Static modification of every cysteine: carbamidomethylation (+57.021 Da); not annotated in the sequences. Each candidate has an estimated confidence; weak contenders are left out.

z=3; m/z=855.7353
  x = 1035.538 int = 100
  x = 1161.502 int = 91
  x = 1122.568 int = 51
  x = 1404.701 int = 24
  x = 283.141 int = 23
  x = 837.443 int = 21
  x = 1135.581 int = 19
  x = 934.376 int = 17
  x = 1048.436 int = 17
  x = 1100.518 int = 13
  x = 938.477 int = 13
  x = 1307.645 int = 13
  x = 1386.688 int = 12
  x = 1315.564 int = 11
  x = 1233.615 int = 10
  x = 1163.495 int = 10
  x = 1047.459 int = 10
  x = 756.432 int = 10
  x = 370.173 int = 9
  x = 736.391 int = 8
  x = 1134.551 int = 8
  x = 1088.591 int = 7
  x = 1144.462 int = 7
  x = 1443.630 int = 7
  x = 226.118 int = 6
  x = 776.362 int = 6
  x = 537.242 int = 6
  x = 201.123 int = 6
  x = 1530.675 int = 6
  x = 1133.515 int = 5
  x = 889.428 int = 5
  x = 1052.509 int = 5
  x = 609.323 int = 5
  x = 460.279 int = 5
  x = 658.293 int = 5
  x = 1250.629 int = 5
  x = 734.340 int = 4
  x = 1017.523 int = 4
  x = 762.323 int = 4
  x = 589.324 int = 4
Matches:
* ISCTYHGDINPGQSPTTFEEAIK	near certain, 99%
Modified residues: only the fixed ones; Calculated mass: 2564.1853 Da; Error: -0.5 ppm; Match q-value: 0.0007; Residues whose order the peaks leave open: I1-S2, C3-T4, Y5-H6, G7-D8, E20-K23
Fragment ions: 460.279 [y4+] | 589.324 [y5+ +E] | 736.391 [y6+ +F] | 837.443 [y7+ +T] | 938.477 [y8+ +T] | 1035.538 [y9+ +P] | 1122.568 [y10+ +S] | 1250.629 [y11+ +Q] | 1307.645 [y12+ +G] | 1404.701 [y13+ +P] | 1052.509 [y19++] | 201.123 [b2+ +IS] | 762.323 [b6+] | 934.376 [b8+ +GD] | 1047.459 [b9+ +I] | 1161.502 [b10+ +N] | 1315.564 [b12+ +PG] | 658.293 [b12++] | 1443.630 [b13+ +Q] | 1530.675 [b14+ +S] | 1017.523 [y9-H2O+] | 1233.615 [y11-NH3+] | 1386.688 [y13-H2O+] | 1144.462 [b10-NH3+] | 283.141 [internal PGQ] | 370.173 [internal PGQS]

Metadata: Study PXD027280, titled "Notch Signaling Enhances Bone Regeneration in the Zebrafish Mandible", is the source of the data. Biological source: Danio rerio. The study asks how Notch signaling affects bone regeneration after mandibular injury in zebrafish, using pharmacological Notch inhibition and conditional transgenic Notch stimulation. Proteomics of the regenerating mandible tissue was used to examine how Notch shapes the metabolic landscape of the callus. Homogenized mandible tissue protein (200 µg) digested by FASP with LysC and trypsin, C18 desalted; nanoUPLC 180 min reversed-phase gradient on Q Exactive HF, positive ESI, Top15 data-dependent HCD. Cleavage enzyme: trypsin. Acquisition instrument: Q Exactive HF. Fragment peaks have been charge-reduced to 1+ wherever their charge could be determined.